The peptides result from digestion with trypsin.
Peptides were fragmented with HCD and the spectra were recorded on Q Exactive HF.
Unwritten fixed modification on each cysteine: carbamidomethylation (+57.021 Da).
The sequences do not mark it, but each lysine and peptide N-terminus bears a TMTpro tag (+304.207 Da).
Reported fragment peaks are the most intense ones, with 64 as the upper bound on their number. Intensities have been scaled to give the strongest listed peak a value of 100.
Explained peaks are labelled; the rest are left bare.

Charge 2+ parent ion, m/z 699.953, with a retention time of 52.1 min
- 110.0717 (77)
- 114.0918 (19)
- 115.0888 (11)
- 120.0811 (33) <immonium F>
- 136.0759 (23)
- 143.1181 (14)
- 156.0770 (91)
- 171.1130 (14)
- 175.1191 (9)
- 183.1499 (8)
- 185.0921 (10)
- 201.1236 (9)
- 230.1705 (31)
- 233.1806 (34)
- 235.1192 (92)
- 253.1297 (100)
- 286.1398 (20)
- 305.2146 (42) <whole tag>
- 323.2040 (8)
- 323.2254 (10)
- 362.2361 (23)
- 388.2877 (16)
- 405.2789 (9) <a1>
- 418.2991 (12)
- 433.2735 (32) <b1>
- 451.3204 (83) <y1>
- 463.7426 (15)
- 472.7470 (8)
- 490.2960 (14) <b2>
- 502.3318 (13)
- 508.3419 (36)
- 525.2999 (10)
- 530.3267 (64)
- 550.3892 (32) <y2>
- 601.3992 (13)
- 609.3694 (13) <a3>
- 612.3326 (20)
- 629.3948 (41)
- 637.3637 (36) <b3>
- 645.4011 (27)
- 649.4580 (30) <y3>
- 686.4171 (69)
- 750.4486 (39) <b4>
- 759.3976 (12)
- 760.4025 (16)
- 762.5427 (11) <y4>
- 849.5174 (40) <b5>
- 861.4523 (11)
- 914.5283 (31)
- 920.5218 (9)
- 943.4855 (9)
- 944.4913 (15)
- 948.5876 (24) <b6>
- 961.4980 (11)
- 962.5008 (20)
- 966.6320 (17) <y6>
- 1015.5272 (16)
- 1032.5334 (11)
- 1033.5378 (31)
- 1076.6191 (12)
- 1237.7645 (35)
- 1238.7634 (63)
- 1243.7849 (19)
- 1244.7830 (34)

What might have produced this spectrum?
QGFIVVK (confidence 99%)

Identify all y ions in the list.
y1, y2, y3, y4 and y6.